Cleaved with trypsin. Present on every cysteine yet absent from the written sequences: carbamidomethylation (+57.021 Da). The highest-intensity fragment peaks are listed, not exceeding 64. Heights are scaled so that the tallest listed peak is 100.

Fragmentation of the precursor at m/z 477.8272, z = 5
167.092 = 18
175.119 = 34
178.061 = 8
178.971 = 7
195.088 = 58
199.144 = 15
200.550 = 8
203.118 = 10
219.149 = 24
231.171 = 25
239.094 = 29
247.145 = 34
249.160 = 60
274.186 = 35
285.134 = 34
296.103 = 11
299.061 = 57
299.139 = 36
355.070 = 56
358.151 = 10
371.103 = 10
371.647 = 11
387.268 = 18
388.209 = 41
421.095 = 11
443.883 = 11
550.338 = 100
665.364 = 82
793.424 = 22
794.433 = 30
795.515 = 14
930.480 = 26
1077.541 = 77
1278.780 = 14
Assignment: LYYGHFMCHVFHQDYIVR
Confidence: 90%
Modified residues: only the fixed ones
Formula: C112H153N29O26S2
Precursor mass error: +0.6 ppm
Bonds covered: 8 of 17
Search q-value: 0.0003
Annotation: 167.092 int(GH-CO), 175.119 y1, 195.088 int(GH), 219.149 int(VF-CO), 247.145 int(VF), 249.160 a2, 274.186 y2, 285.134 int(HF), 358.151 int(YGH), 387.268 y3, 388.209 y6-H2O 2+, 550.338 y4, 665.364 y5, 793.424 y6, 930.480 y7, 1077.541 y8